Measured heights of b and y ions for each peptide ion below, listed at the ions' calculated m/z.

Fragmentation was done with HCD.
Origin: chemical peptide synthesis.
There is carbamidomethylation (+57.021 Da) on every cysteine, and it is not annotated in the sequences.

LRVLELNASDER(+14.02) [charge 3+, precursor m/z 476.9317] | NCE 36
    189.135   78% (y1)
    270.192   9% (b2)
    318.177   95% (y2)
    369.261   10% (b3)
    433.204   27% (y3)
    482.345   25% (b4)
    520.236   35% (y4)
    591.273   38% (y5)
    611.388   100% (b5)
    705.316   21% (y6)
    724.472   25% (b6)
    838.515   18% (b7)

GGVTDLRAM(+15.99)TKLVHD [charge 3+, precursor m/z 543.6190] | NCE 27
    115.050   2% (b2)
    134.045   4% (y1)
    214.119   11% (b3)
    271.104   8% (y2)
    315.166   7% (b4)
    370.172   1% (y3)
    430.193   2% (b5)
    483.256   2% (y4)
    600.332   22% (y10++)
    657.845   29% (y11++)
    699.378   5% (b7)
    708.369   100% (y12++)
    748.406   2% (b14++)
    757.903   6% (y13++)

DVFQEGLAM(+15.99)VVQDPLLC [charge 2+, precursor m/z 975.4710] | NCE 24
    179.048   68% (y1)
    215.103   7% (b2)
    292.133   100% (y2)
    362.171   9% (b3)
    490.230   8% (b4)
    502.269   90% (y4)
    617.296   40% (y5)
    619.272   20% (b5)
    676.294   12% (b6)
    745.355   42% (y6)
    789.378   34% (b7)
    844.423   39% (y7)
    860.415   35% (b8)
    943.492   15% (y8)
    1007.450   33% (b9)
    1090.527   17% (y9)
    1106.519   52% (b10)
    1161.564   19% (y10)
    1205.587   46% (b11)
    1274.648   3% (y11)
    1331.670   9% (y12)
    1333.646   22% (b12)
    1448.673   36% (b13)
    1460.712   6% (y13)
    1545.725   2% (b14)
    1588.771   3% (y14)
    1658.809   24% (b15)
    1771.894   7% (b16)

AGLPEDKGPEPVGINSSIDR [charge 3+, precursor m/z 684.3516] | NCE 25
    175.119   2% (y1)
    242.150   13% (b3)
    468.245   1% (b5)
    490.262   3% (y4)
    497.746   3% (b10++)
    529.285   27% (y10++)
    546.272   5% (b11++)
    577.294   6% (y5)
    595.806   3% (b12++)
    624.317   5% (b13++)
    642.333   2% (y12++)
    680.859   2% (b14++)
    691.337   16% (y6)
    734.891   4% (y14++)
    792.405   4% (y15++)
    804.421   5% (y7)
    856.926   6% (y16++)
    861.442   24% (y8)
    881.455   3% (b18++)
    905.453   100% (y17++)
    960.511   4% (y9)
    990.505   1% (y19++)
    994.484   13% (b10)
    1057.564   7% (y10)
    1190.605   1% (b12)
    1340.680   2% (y13)

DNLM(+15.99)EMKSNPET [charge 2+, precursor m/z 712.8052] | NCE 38
    120.066   8% (y1)
    230.077   100% (b2)
    249.108   3% (y2)
    343.161   27% (b3)
    346.161   39% (y3)
    460.204   3% (y4)
    490.197   9% (b4)
    619.239   8% (b5)
    655.292   2% (y11++)
    675.331   7% (y6)
    750.280   2% (b6)
    806.371   6% (y7)
    935.414   5% (y8)
    965.407   3% (b8)
    1079.450   6% (b9)
    1082.449   2% (y9)

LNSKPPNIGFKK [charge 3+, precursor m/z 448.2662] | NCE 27
    147.113   21% (y1)
    222.134   2% (b4++)
    228.134   3% (b2)
    240.152   3% (y4++)
    270.661   11% (b5++)
    275.208   12% (y2)
    296.694   9% (y5++)
    315.166   1% (b3)
    319.187   5% (b6++)
    376.208   7% (b7++)
    402.242   10% (y7++)
    432.751   2% (b8++)
    443.261   29% (b4)
    450.769   95% (y8++)
    479.298   100% (y4)
    514.816   8% (y9++)
    540.314   9% (b5)
    558.332   6% (y10++)
    592.382   39% (y5)
    615.354   46% (y11++)
    637.367   4% (b6)
    706.425   18% (y6)
    751.410   27% (b7)
    803.477   21% (y7)
    900.530   85% (y8)